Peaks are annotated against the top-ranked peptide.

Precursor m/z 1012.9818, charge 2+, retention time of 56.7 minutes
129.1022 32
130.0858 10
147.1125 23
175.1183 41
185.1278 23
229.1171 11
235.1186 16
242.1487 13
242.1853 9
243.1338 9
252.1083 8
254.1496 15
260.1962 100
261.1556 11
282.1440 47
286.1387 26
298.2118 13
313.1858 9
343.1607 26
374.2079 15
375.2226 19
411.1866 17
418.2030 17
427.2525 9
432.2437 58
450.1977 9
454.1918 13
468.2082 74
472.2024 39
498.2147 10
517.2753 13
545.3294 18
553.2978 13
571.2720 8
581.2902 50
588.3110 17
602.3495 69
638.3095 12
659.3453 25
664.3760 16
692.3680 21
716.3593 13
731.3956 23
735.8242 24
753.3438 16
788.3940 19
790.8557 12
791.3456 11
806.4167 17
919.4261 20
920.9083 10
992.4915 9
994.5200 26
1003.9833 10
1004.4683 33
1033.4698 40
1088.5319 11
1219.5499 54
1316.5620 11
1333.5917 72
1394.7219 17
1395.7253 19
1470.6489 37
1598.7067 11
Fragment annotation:
| m/z | ion |
|---|---|
| 1333.5917 | y11 |
| 1219.5499 | y10 |
| 175.1183 | y1 |
| 1033.4698 | y9 |
| 1470.6489 | y12 |
| 1004.4683 | precursor-NH3++ |
| 343.1607 | int(VQD) |
| 659.3453 | y6 |
| 735.8242 | y12++ |
| 185.1278 | b2 |
| 692.3680 | b6 |
| 919.4261 | y8 |
| 788.3940 | y7 |
| 418.2030 | y3 |
| 806.4167 | b7 |
| 588.3110 | y5 |
| 664.3760 | a6 |
| 298.2118 | b3 |
| 517.2753 | y4 |
| 242.1487 | int(AAV) |
| 790.8557 | y13-H2O++ |
| 791.3456 | y13-NH3++ |
| 1598.7067 | y13 |
| 1088.5319 | b9-H2O |
| 1316.5620 | y11-NH3 |
| 1003.9833 | precursor-H2O++ |
| 427.2525 | b4 |
| 992.4915 | b8 |
Possible peptides: {"LALEQHNWNMEAAVQDR": "99%"}
Theoretical neutral mass: 2023.9534 Da; Precursor mass error: -2.2 ppm; Cleavages seen: 14 of 16; Protein match: FAS-associated factor 2 (Faf2, Q3TDN2); Residues: 34-50; Protein's organism: Mus musculus; Neutral mass: 2023.949 Da; Order taken from the database: L1-A2, Q15-D16

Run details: Organism: Mus musculus. Digestion protease: trypsin. Fragment spectra were generated by HCD and measured on Q Exactive HF.